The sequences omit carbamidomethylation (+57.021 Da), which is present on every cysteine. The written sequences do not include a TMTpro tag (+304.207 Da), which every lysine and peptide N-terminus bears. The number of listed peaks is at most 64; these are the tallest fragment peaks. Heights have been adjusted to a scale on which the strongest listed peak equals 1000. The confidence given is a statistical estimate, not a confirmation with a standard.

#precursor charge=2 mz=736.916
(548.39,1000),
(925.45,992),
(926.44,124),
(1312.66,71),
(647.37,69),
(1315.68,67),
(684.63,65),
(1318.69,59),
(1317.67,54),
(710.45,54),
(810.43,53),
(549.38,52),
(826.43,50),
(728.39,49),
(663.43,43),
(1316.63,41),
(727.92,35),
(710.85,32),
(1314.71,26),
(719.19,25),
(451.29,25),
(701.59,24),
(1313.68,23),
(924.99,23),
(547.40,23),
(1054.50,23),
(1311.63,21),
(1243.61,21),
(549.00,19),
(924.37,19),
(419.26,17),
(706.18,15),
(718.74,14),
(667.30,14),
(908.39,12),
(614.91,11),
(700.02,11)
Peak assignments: b1+ 419.26, y1+ 451.29, y2+ 548.39, b3+ 647.37, y3+ 663.43, prec-H2O++ 727.92, b4+ 810.43, y4+ 826.43, b5-NH3+ 908.39, y5+ or b5+ 925.45, y6+ 1054.50
Sequence: NEVYDPK, 0.99
Mods: only the fixed ones
Calculated monoisotopic mass: 1471.8168 Da
Intensity explained: 71%
From protein: Putative secreted protein (KY5_2989, A0A291Q938)
Organism: Streptomyces formicae
Residues whose order the peaks leave open: E2-V3

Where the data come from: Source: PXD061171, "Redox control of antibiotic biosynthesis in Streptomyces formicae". Taxon: Streptomyces formicae. Experimental condition: material: whole-cell biomass; medium: SFM agar; time: 5 days growth. The protease used was trypsin. Fragmentation was carried out by CID, with Orbitrap Eclipse as the instrument. The fragment scans are low resolution (about ±0.5 m/z).